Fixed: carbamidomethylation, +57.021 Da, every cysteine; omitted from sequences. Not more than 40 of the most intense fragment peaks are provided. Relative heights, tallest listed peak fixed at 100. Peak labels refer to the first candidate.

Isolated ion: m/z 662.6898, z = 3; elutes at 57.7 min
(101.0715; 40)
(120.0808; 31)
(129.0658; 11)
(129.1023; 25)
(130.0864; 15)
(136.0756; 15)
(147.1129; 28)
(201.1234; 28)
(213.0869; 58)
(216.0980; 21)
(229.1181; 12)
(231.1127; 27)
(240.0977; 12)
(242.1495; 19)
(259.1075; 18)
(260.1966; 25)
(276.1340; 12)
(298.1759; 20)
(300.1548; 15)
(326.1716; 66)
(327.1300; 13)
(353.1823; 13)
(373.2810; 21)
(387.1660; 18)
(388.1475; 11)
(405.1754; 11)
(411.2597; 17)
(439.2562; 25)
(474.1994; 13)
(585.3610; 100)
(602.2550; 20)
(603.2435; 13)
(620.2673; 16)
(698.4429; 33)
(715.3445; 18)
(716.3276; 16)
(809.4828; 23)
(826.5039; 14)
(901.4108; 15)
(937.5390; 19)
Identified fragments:
147.11: y1
260.20: y2
373.28: y3
585.36: y5
698.44: y6
826.50: y7
276.13: b2
405.18: b3
620.27: b5
129.10: y1-H2O
130.09: y1-NH3
809.48: y7-NH3
937.54: y8-NH3
259.11: b2-NH3
387.17: b3-H2O
388.15: b3-NH3
474.20: b4-H2O
602.26: b5-H2O
603.24: b5-NH3
715.34: b6-H2O
716.33: b6-NH3
901.41: b8-H2O
101.07: a1
201.12: DL-CO internal
213.09: PD internal
216.10: SQ internal
229.12: DL internal
242.15: QL internal
300.15: LAD internal
326.17: LPD internal
439.26: LPDI internal
120.08: immonium F
Rank 1: QFQ[+0.9840]SQLADLQQLPDILK (98%)
Elemental formula: C89H144N22O29 | Calculated mass: 1985.0470 Da | Precursor error: +0.3 ppm | Explained intensity: 86% | Bond coverage: 9 of 16 | From protein: Outer dense fiber protein 2 (ODF2, Q5BJF6) | Residues: 588-604 | Taxon: Homo sapiens | Order taken from the database: Q1-F2, S4-Q5, L6-Q10, P13-D14

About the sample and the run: The sample originates from Homo sapiens. Experimental condition: material: ejaculated spermatozoa. The peptides come from proteins digested with trypsin. Fragmentation used: HCD.